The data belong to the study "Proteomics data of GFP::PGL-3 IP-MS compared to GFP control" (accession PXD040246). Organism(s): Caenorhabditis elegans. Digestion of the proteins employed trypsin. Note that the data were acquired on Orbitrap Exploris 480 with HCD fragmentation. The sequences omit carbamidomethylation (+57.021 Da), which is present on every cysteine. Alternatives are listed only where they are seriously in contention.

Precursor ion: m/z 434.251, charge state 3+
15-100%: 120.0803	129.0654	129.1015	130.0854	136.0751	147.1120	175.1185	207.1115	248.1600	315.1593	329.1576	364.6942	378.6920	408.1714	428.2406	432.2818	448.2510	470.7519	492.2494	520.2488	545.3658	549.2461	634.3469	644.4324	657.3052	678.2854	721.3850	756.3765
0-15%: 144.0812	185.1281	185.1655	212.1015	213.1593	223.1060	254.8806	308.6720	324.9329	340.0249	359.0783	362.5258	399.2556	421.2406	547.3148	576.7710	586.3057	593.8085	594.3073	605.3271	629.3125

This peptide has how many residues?
It contains 11 residues.

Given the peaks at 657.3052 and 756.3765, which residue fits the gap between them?
Observed difference: 99.0713. Matching residue: valine (V). Residue mass: 99.0684.

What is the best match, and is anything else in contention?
{"FRSEHVLALTK": 0.99}

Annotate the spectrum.
120.0803 (F immonium), 129.1015 (y1-H2O), 130.0854 (y1-NH3), 147.1120 (y1), 185.1281 (internal-LA), 185.1655 (internal-VL-CO), 213.1593 (internal-VL), 248.1600 (y2), 329.1576 (b5 2+), 378.6920 (b6 2+), 432.2818 (y4), 470.7519 (b8 2+), 520.2488 (b4), 545.3658 (y5), 629.3125 (a5), 644.4324 (y6), 657.3052 (b5), 756.3765 (b6)

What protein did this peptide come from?
Huntington interacting protein related 1 (hipr-1, Q02328), residues 430 to 440.

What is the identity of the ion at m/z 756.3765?
m/z 756.3765 is identified as b6, representing the first 6 residues (FRSEHV), charge 1+.

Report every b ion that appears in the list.
b4, b5, b6 and b8.

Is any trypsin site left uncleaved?
Yes; the enzyme missed 1, after R2.